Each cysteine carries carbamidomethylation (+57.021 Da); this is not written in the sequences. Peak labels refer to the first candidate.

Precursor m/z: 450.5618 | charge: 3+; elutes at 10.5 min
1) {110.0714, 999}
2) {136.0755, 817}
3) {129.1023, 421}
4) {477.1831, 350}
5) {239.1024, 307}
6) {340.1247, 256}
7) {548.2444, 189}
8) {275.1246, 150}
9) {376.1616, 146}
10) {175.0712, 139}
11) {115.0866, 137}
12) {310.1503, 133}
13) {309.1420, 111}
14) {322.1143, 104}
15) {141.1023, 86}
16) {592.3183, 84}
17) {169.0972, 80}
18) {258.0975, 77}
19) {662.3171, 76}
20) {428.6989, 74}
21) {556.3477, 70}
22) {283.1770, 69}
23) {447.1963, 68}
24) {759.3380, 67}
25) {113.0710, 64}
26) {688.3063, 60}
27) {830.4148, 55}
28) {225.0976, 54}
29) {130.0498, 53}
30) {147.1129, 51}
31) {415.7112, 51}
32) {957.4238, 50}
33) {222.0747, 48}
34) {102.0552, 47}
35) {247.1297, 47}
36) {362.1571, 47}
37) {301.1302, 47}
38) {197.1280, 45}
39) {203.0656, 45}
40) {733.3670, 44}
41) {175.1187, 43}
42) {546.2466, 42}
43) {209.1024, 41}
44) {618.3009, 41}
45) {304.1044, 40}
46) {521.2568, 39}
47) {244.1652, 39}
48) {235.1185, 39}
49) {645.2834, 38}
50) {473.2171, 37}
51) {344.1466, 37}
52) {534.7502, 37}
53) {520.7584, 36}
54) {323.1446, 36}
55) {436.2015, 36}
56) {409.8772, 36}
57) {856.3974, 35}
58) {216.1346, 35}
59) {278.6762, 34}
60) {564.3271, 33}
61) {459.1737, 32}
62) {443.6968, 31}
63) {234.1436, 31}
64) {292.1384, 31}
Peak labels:
147.1129,y(1) +K
234.1436,y(2) +S
645.2834,b(7)
323.1446,b(7)^2
759.3380,b(8) +N
428.6989,b(9)^2 +P
129.1023,y(1)-18
216.1346,y(2)-18
169.0972,b(2)-17
102.0552,imm(E)
Sequence: GKEGSDANPFLSK
Confidence: 90%
Alternative assignments: -
Modified residues: none | Chemical formula: C58H92N16O21 | Calculated monoisotopic mass: 1348.6623 Da | Bond coverage: 5 of 12 | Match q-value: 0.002 | Source protein: Histone-lysine N-methyltransferase, H3 lysine-79 specific (DOT1L, Q8TEK3) | Protein positions: 1358-1370 | Measured neutral mass: 1348.664 Da | Residues whose order the peaks leave open: G1-A7, F10-L11

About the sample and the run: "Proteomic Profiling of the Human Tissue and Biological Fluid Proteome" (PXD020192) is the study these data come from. Source organism: Homo sapiens. Sample conditions: material: medulla oblongata; clinical group: normal. The digesting enzyme was trypsin. Precursors were fragmented using HCD; instrument: Q Exactive HF.